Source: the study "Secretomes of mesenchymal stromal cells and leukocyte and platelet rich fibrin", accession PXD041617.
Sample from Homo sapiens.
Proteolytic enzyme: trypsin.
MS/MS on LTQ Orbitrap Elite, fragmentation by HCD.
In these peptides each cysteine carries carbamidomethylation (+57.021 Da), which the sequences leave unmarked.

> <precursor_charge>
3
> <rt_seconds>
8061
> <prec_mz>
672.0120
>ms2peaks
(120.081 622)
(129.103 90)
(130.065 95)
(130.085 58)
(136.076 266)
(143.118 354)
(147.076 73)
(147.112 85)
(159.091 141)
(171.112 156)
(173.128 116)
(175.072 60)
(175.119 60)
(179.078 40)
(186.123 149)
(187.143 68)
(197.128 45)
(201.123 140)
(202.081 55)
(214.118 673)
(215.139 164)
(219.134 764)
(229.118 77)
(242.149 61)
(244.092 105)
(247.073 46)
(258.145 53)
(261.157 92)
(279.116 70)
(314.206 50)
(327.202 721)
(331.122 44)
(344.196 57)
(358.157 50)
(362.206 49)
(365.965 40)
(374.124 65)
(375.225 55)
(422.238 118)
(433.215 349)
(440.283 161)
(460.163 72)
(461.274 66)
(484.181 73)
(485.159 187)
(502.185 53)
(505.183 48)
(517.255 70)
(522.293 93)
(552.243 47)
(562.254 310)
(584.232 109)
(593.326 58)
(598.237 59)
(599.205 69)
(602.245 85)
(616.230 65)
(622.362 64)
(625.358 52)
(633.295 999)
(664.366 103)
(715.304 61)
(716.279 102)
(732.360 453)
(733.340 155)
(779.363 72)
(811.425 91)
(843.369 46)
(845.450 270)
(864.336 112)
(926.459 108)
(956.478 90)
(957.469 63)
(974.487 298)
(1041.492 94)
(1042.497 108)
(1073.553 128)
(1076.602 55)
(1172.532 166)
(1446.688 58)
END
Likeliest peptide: [Carbamyl]-AVILQGSNDVELVAEGNSR (fairly confident)
Formula: C83H140N26O32; Monoisotopic mass: 2013.0127 Da; Mass error: +0.7 ppm; Backbone bonds with an ion: 13 of 18; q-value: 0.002; Protein match: Collagen alpha-2(I) chain (COL1A2, P08123); Position in protein: 1289-1307; Species: Homo sapiens; Residues the ladder does not order: A1-V2, S7-D9, G16-S18
Explained peaks: y6 633.30 | b3 327.20 | b2 214.12 | y7 732.36 | internal VA-CO 143.12 | y4 433.22 | y5 562.25 | y9 974.49 | y8 845.45 | b4 440.28 | internal VA 171.11 | a2 186.12 | internal VE-CO 201.12 | y10 1073.55 | y9-H2O 956.48 | internal VE 229.12 | y15-NH3^2 779.36 | y9-NH3 957.47 | internal LQ 242.15 | y1 175.12 | y14 1446.69 | internal SN 202.08 | b6 625.36